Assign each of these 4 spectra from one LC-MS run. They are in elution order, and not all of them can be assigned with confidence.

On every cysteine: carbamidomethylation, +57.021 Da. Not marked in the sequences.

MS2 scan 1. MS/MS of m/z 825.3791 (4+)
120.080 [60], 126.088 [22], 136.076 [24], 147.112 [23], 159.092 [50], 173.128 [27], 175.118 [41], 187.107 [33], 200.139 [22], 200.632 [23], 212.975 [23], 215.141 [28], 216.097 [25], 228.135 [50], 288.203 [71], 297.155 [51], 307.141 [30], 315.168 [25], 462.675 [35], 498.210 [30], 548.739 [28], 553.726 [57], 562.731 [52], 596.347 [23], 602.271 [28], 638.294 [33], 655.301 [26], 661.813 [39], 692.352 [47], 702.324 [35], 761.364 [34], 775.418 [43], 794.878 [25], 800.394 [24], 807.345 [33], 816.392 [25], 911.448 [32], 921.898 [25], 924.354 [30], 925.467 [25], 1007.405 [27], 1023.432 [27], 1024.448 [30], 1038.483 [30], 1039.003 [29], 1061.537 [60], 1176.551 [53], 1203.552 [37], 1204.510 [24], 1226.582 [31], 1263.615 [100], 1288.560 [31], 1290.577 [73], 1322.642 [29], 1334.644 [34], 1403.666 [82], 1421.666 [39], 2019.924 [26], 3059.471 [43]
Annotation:
147.11 → y1
200.14 → y2-H2O
297.16 → VTN-H2O internal
315.17 → VTN internal
462.68 → b8++
553.73 → b10-H2O++
562.73 → b10++
596.35 → y5
602.27 → y10++
702.32 → y12++
800.39 → y14-H2O++
924.35 → b8
925.47 → y8
1023.43 → b9
1038.48 → y19++
1203.55 → y10
1226.58 → y11-CH4SO
1290.58 → y11
1403.67 → y12
Shortlist: {"M(diox)MVDKDGDVTVTNDGATILSMM(ox)DVDHQIAK": 0.25, "M(diox)MVDKDGDVTVTNDGATILSM(ox)MDVDHQIAK": 0.05, "MM(diox)VDKDGDVTVTNDGATILSM(ox)MDVDHQIAK": 0.05}

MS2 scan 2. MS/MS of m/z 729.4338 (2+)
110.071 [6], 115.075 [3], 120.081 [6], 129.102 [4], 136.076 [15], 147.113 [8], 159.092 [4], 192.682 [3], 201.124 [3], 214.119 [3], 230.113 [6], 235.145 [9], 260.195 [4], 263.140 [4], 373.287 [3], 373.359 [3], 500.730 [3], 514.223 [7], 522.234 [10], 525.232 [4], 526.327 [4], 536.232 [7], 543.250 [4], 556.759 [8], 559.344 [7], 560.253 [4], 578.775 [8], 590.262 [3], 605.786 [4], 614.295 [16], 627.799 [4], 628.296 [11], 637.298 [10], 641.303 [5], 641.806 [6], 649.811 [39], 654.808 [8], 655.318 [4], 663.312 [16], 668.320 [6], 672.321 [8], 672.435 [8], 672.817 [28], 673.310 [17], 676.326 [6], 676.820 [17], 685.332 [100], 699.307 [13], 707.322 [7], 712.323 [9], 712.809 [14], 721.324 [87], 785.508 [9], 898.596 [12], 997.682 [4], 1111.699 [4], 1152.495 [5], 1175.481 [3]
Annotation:
129.10 → y1-H2O
147.11 → y1
260.20 → y2
373.29 → y3
543.25 → b6-NH3
559.34 → y5
672.44 → y6
785.51 → y7
898.60 → y8
997.68 → y9
1111.70 → y10
Shortlist: {"GTTSNVLIIGELLK": 0.90}
Intensity explained: 10%
Bond coverage: 9 of 13
Order taken from the database: G1-S4, G10-E11

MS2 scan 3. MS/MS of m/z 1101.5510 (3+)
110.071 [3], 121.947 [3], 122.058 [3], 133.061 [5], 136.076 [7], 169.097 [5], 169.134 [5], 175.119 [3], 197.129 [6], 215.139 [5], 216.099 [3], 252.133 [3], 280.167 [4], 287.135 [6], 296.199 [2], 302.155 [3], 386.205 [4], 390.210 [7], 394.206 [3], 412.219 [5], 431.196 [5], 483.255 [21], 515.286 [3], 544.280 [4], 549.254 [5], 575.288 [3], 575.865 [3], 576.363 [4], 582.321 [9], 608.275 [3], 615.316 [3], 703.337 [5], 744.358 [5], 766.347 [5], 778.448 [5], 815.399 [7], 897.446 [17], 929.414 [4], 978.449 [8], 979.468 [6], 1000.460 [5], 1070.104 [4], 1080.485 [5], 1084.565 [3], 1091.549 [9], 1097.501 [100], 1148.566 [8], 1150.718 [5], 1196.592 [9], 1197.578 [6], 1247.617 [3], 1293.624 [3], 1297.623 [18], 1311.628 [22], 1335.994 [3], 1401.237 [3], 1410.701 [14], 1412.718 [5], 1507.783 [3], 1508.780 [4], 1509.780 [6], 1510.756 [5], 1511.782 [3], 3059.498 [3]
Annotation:
136.08 → immonium Y
169.10 → PA internal
169.13 → PV-CO internal
175.12 → y1
197.13 → PV internal
215.14 → IT internal
216.10 → b3++
287.14 → TNA internal
302.16 → b2
386.21 → VTNA internal
390.21 → y3
412.22 → PVTN internal
431.20 → b3
483.26 → PVTNA internal
544.28 → b4
549.25 → y9++
582.32 → PVTNAV internal
615.32 → b5
744.36 → b6
766.35 → y6
815.40 → b7
897.45 → b16++
929.41 → y7
978.45 → b8
1000.46 → y8
1080.49 → y9-NH3
1091.55 → b9
1097.50 → y9
1148.57 → b10
1293.62 → b11-H2O
1297.62 → y11
1311.63 → b11
1410.70 → y12
1509.78 → y13
Shortlist: {"(ac)-MKEIAEAYLGYPVTNAVITVPAYFNDSQR": 0.90}
Intensity explained: 75%
Bond coverage: 19 of 28
Order taken from the database: M1-K2, P12-A16, T19-V20, F24-D26, S27-Q28

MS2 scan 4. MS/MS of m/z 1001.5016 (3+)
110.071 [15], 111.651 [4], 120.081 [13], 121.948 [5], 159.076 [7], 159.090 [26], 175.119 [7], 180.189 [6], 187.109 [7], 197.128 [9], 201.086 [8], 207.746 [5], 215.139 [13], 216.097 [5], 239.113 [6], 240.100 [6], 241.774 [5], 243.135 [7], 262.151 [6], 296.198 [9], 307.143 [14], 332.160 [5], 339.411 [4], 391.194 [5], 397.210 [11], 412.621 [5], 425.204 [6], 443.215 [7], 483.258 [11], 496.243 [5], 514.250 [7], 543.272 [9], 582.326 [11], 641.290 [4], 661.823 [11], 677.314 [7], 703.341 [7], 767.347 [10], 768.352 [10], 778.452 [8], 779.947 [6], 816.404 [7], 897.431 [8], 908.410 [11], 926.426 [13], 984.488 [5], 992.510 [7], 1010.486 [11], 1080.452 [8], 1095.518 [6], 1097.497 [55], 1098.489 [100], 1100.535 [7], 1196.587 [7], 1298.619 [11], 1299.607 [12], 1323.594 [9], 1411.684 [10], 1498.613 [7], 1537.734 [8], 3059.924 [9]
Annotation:
120.08 → immonium F
175.12 → y1
215.14 → a2
243.14 → b2
332.16 → PAY internal
391.19 → y3
425.20 → b4-H2O
443.22 → b4
483.26 → PVTNA internal
496.24 → b5-H2O
514.25 → b5
582.33 → PVTNAV internal
641.29 → y11-NH3++
677.31 → b6
1010.49 → b9
1098.49 → y9
1411.68 → y12
Shortlist: {"EIAEAYLGYPVTNAVITVPAYFNDSQ(deam)R": 0.85}
Intensity explained: 36%
Bond coverage: 9 of 26
Order taken from the database: E1-I2, A3-E4, L7-Y9, P10-V15, I16-V18, P19-D24, S25-Q26

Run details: enzyme=trypsin. Frag. method: HCD.